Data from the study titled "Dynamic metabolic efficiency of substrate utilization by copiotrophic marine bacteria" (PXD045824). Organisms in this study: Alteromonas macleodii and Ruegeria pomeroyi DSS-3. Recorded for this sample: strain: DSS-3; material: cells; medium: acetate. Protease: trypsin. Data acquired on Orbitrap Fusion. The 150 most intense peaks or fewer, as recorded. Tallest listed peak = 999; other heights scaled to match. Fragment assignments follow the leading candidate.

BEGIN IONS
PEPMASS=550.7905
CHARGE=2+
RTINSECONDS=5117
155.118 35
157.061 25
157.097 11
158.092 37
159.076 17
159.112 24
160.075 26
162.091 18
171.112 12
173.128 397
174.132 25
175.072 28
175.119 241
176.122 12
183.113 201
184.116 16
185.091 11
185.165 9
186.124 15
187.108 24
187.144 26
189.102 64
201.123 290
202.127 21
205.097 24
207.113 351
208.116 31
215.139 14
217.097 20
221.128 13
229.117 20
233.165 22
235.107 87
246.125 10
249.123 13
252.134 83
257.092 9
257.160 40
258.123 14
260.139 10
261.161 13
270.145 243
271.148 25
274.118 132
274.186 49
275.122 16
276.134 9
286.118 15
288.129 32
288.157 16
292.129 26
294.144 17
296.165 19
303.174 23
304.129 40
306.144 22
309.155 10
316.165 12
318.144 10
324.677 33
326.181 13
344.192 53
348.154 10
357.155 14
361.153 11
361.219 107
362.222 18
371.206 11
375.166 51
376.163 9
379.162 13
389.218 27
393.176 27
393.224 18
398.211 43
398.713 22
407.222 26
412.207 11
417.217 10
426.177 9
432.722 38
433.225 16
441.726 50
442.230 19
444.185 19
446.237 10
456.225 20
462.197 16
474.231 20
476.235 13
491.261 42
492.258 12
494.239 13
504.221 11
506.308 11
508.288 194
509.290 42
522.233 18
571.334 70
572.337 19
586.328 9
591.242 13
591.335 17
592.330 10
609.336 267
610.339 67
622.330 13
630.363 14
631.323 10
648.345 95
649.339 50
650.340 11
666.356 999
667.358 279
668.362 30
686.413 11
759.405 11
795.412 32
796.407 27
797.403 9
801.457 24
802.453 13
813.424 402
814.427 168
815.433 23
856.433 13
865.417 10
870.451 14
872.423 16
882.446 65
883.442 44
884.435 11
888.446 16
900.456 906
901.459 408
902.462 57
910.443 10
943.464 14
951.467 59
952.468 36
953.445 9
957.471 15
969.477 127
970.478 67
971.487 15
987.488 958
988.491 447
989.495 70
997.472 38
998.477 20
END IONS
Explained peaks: y1 +R = 175.119, y2 +V = 274.186, y3 +S = 361.219, y4 +F = 508.288, y5 +T = 609.336, y6 +G = 666.356, y7 +F = 813.424, y8 +S = 900.456, y9 +S = 987.488, b2 +IS = 201.123, b3 +S = 288.157, y1-NH3 = 158.092, y2-NH3 = 257.160, y3-NH3 = 344.192, y4-NH3 = 491.261, y5-H2O²⁺ = 296.165, y6-H2O = 648.345, y6-H2O²⁺ = 324.677, y7-H2O = 795.412, y7-H2O²⁺ = 398.211, y8-H2O = 882.446, y8-H2O²⁺ = 441.726, y9-H2O = 969.477, b2-H2O = 183.113, b3-H2O = 270.145, b4-H2O = 417.217, b5-H2O = 474.231, a2 = 173.128, internal SS-H2O = 157.061, internal GT = 159.076, internal SV-CO = 159.112, internal SS = 175.072, internal SV = 187.108, internal FG = 205.097, internal SF-CO = 207.113, internal SF-H2O = 217.097, internal TF-CO = 221.128, internal SF = 235.107, internal TF = 249.123, internal SFG-H2O = 274.118, internal SFG = 292.129, internal FGT = 306.144, internal SSFG = 379.162, internal SFGT = 393.176, a2 isotope = 174.132, y1 isotope = 176.122, b2-H2O isotope = 184.116, b2 isotope = 202.127, internal SF-CO isotope = 208.116, b3-H2O isotope = 271.148, internal SFG-H2O isotope = 275.122, y3 isotope = 362.222, y7-H2O²⁺ isotope = 398.713, y8-H2O²⁺ isotope = 442.230, y4 isotope = 509.290, y5 isotope = 610.339, y6 isotope = 667.358, y6 2nd isotope = 668.362, y7 isotope = 814.427, y7 2nd isotope = 815.433, y8-H2O isotope = 883.442, y8 isotope = 901.459, y8 2nd isotope = 902.462, y9-H2O isotope = 970.478, y9-H2O 2nd isotope = 971.487, y9 isotope = 988.491, y9 2nd isotope = 989.495
Match: ISSFGTFSVR
Assignment confidence: 0.99
Mods: none | Molecular formula: C50H77N13O15 | Error: +0.2 ppm | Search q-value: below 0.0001 | Observed mass: 1099.566 Da | Residues whose order the peaks leave open: none